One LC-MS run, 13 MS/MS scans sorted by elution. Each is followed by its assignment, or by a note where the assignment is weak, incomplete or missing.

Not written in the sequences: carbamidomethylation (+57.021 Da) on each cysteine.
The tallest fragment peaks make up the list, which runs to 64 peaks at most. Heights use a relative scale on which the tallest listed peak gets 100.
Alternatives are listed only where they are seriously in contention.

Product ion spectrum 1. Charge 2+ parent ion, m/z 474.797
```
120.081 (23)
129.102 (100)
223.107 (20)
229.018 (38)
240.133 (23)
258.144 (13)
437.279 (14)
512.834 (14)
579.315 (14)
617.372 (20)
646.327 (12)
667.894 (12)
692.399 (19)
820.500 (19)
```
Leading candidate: KKLVEKFG (prob. 99%)
Chemical formula: C45H77N11O11
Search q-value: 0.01
Protein's organism: Homo sapiens
Measured neutral mass: 947.579 Da
What each peak is:
  120.081 Imm-F
  223.107 y2+
  437.279 b7++
  579.315 y5+
  692.399 y6+
  820.500 y7+

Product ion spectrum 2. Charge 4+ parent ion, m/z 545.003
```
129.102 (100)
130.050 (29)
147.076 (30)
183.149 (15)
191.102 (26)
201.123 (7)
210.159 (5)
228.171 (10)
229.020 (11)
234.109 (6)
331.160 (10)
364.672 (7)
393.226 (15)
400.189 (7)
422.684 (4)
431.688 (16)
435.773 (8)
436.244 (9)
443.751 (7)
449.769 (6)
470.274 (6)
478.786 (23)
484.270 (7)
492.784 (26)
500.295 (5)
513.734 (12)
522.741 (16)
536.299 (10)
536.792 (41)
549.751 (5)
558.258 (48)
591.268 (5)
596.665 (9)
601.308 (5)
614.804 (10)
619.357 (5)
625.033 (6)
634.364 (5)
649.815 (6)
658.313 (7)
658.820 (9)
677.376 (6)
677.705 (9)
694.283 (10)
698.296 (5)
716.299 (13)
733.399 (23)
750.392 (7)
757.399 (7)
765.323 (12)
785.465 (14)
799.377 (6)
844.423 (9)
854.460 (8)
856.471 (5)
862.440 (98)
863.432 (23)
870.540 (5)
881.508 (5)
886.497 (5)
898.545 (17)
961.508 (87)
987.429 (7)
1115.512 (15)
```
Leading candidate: KSDPYHATSGALSPAKDCGSQ (prob. 99%)
Chemical formula: C90H141N27O34S
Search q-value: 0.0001
Protein's organism: Homo sapiens
Measured neutral mass: 2175.983 Da
What each peak is:
  130.050 y1-NH3+
  147.076 y1+
  234.109 y2+
  331.160 b3+
  364.672 b6++
  400.189 b7++
  422.684 y8-H2O++
  431.688 y8++
  513.734 b10-H2O++
  522.741 b10++
  549.751 b11-NH3++
  558.258 b11++
  591.268 b5+
  614.804 b12++
  649.815 b13-NH3++
  658.313 b13++
  658.820 b13++ M+1
  694.283 y6+
  765.323 y7+
  799.377 b7+
  1115.512 b11+
Probable second peptide in the scan: KVENRPFLS [z=2] - b2+ 228.171, y5+ 619.357, y6+ 733.399, y7+ 862.440, y8+ 961.508

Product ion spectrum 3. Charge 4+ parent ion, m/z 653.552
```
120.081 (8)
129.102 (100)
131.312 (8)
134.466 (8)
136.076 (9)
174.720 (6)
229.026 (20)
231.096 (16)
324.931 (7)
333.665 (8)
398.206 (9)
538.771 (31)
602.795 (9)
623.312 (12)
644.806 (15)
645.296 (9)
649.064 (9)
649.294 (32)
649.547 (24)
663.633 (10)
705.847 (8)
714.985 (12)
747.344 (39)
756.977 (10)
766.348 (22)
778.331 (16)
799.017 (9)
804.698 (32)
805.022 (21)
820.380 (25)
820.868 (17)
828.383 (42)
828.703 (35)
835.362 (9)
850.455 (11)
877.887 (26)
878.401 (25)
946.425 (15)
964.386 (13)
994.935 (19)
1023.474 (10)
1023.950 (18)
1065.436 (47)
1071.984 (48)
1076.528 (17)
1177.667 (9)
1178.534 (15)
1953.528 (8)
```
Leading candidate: KADGPPGPHDGGDRPSAEARQDAYF (prob. 90%)
Chemical formula: C111H163N35O39
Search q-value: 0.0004
Protein's organism: Homo sapiens
Measured neutral mass: 2610.179 Da
What each peak is:
  120.081 Imm-F
  136.076 Imm-Y
  623.312 b7+
  649.064 p-H2O++++
  649.294 p-NH3++++
  649.547 p-NH3++++ M+1
  663.633 y18+++
  705.847 y12++
  714.985 y20+++
  747.344 y21+++
  766.348 y22+++
  804.698 y23+++
  820.380 y15++
  828.383 y24+++
  877.887 y16++
  946.425 y17++
  994.935 y18++
  1023.474 y19++
  1071.984 y20++

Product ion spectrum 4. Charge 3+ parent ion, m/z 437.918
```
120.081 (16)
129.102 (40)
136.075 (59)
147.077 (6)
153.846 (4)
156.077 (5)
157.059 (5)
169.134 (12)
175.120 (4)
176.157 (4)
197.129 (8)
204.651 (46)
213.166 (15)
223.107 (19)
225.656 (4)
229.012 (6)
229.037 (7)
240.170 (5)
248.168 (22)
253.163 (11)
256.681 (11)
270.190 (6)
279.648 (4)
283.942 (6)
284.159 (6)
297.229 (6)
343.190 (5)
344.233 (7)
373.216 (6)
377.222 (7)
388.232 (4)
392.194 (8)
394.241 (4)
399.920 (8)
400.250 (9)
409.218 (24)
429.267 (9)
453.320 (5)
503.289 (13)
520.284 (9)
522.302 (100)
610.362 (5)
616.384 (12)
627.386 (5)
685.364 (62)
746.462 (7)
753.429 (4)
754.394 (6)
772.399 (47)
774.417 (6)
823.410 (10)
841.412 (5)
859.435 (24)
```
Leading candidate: KKPVSSYLRFS (prob. 99%)
Chemical formula: C61H98N16O16
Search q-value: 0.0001
Protein's organism: Homo sapiens
Measured neutral mass: 1310.732 Da
What each peak is:
  120.081 Imm-F
  129.102 b2++
  136.075 Imm-Y
  169.134 int PV-CO
  197.129 int PV
  240.170 b2-NH3+
  270.190 int LR
  284.159 int PVS
  343.190 y5++
  392.194 y3-NH3+
  409.218 y3+
  453.320 b4+
  522.302 y4+
  610.362 b6-NH3+
  627.386 b6+
  685.364 y5+
  754.394 y6-H2O+
  772.399 y6+
  841.412 y7-H2O+
  859.435 y7+

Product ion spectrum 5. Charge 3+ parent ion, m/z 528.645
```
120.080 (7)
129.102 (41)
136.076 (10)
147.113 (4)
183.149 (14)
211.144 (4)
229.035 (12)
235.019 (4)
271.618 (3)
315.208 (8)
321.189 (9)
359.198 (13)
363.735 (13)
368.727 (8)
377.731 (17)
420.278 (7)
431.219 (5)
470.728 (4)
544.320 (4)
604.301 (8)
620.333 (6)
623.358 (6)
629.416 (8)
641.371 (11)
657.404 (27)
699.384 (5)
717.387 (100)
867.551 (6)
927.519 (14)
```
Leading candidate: KRSATLPLPARSSSL (prob. 90%)
Chemical formula: C68H122N22O21
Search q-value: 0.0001
Protein's organism: Homo sapiens
Measured neutral mass: 1582.913 Da
What each peak is:
  183.149 int LP-CO
  211.144 int LP
  359.198 y7++
  368.727 b7-H2O++
  377.731 b7++
  544.320 b5+
  620.333 y6+
  657.404 b6+
  699.384 y7-H2O+
  717.387 y7+
  927.519 y9+

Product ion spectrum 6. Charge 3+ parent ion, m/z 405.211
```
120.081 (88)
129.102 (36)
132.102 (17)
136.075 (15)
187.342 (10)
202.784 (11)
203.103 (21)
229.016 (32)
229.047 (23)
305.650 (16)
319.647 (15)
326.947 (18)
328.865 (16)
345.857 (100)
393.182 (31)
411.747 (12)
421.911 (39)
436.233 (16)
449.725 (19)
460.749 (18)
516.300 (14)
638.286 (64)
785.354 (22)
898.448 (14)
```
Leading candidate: KEQDHFLISP (prob. 90%)
Chemical formula: C55H84N14O17
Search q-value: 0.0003
Protein's organism: Homo sapiens
Measured neutral mass: 1212.611 Da
What each peak is:
  120.081 Imm-F
  203.103 y2+
  319.647 b5++
  393.182 b6++
  449.725 b7++
  638.286 b5+
  785.354 b6+
  898.448 b7+

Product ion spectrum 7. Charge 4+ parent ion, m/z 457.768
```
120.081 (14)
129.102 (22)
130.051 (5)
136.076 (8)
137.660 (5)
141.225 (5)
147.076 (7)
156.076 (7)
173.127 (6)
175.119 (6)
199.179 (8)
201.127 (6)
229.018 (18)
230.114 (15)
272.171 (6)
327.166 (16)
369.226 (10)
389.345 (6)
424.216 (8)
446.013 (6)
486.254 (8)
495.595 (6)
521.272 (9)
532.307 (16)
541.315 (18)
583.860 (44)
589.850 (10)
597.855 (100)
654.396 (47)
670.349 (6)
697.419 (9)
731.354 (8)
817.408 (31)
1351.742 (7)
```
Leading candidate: KPRTARGGGLSLLPPPPGG (prob. 90%)
Chemical formula: C81H138N26O22
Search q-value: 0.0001
Protein's organism: Homo sapiens
Measured neutral mass: 1827.043 Da
What each peak is:
  230.114 y3+
  327.166 y4+
  424.216 y5+
  521.272 y6+
  532.307 b11-H2O++
  541.315 b11++
  597.855 b12++
  654.396 b13++

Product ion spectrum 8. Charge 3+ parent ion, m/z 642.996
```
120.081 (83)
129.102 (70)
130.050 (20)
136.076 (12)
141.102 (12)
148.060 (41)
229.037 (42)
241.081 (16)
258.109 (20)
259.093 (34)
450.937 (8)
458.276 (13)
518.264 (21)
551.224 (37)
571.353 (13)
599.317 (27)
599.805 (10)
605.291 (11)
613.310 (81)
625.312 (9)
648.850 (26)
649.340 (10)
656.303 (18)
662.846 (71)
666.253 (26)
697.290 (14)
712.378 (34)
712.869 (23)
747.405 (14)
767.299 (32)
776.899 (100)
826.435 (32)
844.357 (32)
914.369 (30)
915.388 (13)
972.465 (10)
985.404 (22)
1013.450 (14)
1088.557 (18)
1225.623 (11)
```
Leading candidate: KIKGCWDSIHVVEVQE (prob. 90%)
Chemical formula: C85H135N23O26S
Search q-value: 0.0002
Protein's organism: Homo sapiens
Measured neutral mass: 1925.966 Da
What each peak is:
  130.050 y1-H2O+
  148.060 y1+
  258.109 y2-H2O+
  259.093 y2-NH3+
  613.310 b10++
  662.846 b11++
  712.378 b12++
  776.899 b13++
  826.435 b14++
  1088.557 b9+
  1225.623 b10+
Probable second peptide in the scan: KYEEM(+15.99)FPAFTDSREC [z=3] - y4+ 551.224, y5+ 666.253, b5+ 697.290, y6+ 767.299, b6+ 844.357, y7+ 914.369, y8+ 985.404

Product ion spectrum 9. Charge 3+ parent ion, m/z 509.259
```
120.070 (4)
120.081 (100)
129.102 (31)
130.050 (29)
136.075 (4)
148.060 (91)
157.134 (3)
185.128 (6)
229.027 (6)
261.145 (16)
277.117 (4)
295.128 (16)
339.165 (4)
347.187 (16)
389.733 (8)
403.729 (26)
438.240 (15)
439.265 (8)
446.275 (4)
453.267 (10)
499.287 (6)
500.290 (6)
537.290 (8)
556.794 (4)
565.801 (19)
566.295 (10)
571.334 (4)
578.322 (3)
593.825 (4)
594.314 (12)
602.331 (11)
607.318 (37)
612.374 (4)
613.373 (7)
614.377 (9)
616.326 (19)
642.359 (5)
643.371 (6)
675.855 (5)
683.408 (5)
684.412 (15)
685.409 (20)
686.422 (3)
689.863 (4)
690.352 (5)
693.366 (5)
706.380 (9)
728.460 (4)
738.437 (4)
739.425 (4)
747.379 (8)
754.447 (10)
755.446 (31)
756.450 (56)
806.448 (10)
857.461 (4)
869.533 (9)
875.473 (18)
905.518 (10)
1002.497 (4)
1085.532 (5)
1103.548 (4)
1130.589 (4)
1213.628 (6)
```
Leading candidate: KGAFSRLDPTGTFE (prob. 90%)
Chemical formula: C68H104N18O22
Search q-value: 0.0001
Protein's organism: Homo sapiens
Measured neutral mass: 1524.755 Da
What each peak is:
  120.081 b3-H2O++
  130.050 y1-H2O+
  148.060 y1+
  277.117 y2-H2O+
  295.128 y2+
  438.240 b8++
  537.290 b10++
  556.794 b11-H2O++
  565.801 b11++
  607.318 b12-H2O++
  616.326 b12++
  689.863 b13++
  857.461 b8-H2O+
  875.473 b8+
  1130.589 b11+
  1213.628 b12-H2O+

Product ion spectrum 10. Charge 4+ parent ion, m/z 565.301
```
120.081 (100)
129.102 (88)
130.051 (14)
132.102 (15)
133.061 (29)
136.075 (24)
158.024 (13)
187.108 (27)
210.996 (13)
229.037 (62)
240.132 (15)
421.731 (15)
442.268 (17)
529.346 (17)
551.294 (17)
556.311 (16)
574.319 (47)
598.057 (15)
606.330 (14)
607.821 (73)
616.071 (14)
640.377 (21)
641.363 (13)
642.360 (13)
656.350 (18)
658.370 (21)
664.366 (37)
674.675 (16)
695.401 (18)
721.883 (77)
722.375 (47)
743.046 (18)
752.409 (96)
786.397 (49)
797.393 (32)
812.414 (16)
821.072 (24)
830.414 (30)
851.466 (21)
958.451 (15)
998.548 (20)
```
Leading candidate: KKIERLDTDDLDEIEKIAN (prob. 90%)
Chemical formula: C96H164N26O36
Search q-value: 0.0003
Measured neutral mass: 2257.175 Da
What each peak is:
  129.102 b2++
  133.061 y1+
  442.268 b7++
  556.311 y5-H2O+
  574.319 y5+
  607.821 b10++
  664.366 b11++
  721.883 b12++
  786.397 b13++

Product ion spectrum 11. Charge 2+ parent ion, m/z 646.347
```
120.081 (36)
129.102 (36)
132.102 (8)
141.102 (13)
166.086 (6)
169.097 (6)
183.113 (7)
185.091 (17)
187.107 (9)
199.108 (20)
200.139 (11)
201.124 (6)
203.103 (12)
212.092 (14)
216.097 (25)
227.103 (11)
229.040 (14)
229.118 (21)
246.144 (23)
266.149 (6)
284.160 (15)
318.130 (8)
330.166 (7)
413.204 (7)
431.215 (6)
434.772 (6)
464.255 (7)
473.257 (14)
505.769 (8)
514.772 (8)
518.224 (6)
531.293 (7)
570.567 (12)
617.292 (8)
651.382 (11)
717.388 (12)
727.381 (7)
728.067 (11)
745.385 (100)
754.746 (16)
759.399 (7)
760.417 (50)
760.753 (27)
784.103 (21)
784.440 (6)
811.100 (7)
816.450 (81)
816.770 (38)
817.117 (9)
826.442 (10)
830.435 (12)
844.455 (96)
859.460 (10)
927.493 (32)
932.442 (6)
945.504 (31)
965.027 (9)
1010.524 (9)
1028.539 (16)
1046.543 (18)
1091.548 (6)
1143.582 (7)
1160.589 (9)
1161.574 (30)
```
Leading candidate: KGPFTDVVTTNL (prob. 99%)
Chemical formula: C58H94N14O19
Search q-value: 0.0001
Protein's organism: Homo sapiens
Measured neutral mass: 1290.679 Da
What each peak is:
  120.081 Imm-F
  132.102 y1+
  169.097 b2-NH3+
  183.113 int VT-H2O
  185.091 int TT-H2O
  201.124 int VT
  203.103 int TT
  216.097 int TN
  229.118 y2-NH3+
  246.144 y2+
  266.149 b3-NH3+
  330.166 y3-NH3+
  431.215 y4-NH3+
  464.255 b9-H2O++
  473.257 b9++
  514.772 b10-H2O++
  531.293 b5+
  717.388 a7+
  727.381 b7-H2O+
  745.385 b7+
  826.442 b8-H2O+
  844.455 b8+
  927.493 b9-H2O+
  945.504 b9+
  1028.539 b10-H2O+
  1046.543 b10+
  1160.589 b11+

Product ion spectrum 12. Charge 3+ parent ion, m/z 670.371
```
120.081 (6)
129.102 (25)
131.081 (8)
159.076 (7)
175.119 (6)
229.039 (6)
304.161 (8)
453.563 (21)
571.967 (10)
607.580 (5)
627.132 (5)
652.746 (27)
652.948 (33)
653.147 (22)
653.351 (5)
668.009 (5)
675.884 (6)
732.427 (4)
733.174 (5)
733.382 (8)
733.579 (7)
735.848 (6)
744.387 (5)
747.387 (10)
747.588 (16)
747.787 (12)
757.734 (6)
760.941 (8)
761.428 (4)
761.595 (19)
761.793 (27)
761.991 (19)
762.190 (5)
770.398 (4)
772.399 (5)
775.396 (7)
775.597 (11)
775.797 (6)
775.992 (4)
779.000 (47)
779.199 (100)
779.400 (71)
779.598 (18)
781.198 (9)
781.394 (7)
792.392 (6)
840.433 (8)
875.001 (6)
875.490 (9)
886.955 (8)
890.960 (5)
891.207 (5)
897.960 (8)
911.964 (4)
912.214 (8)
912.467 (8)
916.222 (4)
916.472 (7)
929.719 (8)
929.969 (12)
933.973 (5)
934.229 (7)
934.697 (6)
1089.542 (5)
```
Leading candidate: KSAPDQEVRILLLGLDNAG (prob. 60%)
Measured neutral mass: 2008.091 Da
What each peak is:
  675.884 b12++
  732.427 b13++
  760.941 b14++
  875.001 b16++

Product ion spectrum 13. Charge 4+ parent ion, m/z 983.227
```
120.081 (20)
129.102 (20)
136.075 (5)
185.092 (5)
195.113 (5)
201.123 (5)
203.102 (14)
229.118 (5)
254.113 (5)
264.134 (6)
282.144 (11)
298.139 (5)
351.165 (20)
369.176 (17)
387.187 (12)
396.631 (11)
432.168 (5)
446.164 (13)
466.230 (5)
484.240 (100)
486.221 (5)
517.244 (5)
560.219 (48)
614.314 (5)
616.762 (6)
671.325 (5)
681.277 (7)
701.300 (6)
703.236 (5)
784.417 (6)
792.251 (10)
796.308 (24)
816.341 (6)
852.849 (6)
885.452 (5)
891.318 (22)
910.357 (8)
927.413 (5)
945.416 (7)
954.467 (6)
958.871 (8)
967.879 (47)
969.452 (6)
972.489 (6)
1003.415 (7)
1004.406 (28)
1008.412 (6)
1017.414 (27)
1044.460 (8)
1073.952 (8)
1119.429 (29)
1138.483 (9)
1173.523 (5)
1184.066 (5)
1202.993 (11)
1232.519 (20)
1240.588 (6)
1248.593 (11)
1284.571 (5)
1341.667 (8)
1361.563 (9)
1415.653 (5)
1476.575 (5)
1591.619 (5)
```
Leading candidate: KICDPGLTSFEPEALGNLVEGMDFHRFYFENLLA (prob. 60%)
Measured neutral mass: 3928.879 Da
What each peak is:
  120.081 Imm-F
  136.075 Imm-Y
  517.244 b4+
  671.325 b6+
  784.417 b7+
  885.452 b8+
  954.467 b9-H2O+
  972.489 b9+
  1184.066 y20-H2O++
  1248.593 b11+
  1341.667 y23++

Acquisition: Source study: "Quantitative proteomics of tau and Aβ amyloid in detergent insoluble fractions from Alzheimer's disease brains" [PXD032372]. The sample was sourced from Homo sapiens. The sample: material: frontal cortex; clinical group: Alzheimer's disease. The sample was digested using Lys-N. Instrument = Orbitrap Eclipse; fragmentation = HCD.